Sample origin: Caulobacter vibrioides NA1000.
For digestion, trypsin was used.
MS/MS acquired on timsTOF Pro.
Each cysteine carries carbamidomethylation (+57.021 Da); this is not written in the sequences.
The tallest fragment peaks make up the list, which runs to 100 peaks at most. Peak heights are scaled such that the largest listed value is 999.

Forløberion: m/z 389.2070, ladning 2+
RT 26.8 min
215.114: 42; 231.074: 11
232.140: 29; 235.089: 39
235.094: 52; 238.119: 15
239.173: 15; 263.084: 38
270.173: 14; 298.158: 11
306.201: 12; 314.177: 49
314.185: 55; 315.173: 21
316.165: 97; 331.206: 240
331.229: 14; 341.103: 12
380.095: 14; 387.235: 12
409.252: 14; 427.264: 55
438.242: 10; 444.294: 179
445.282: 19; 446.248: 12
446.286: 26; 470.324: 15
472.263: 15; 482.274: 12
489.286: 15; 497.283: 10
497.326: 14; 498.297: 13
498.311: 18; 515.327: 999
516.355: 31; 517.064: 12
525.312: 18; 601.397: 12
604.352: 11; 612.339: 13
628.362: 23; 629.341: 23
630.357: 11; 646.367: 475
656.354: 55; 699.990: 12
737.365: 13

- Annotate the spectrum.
  y(2)-NH3 215.114, y(2) 232.140, a(2) 235.094, b(2) 263.084, y(3)-NH3 314.185, y(6)-NH3(2+) 315.173, MAL internal 316.165, y(3) 331.206, y(4)-NH3 427.264, y(4) 444.294, y(5)-NH3 498.297, y(5) 515.327, y(6)-NH3 629.341, y(6) 646.367

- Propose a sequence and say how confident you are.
  MMALVGR
Estimated confidence: 0.99

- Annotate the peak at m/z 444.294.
  The peak at m/z 444.294 is the ion y(4), which here means the last 4 residues (LVGR), charge 1+.

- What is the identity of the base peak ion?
  The peak at m/z 515.327 is y(5): the last 5 residues (ALVGR), charge 1+.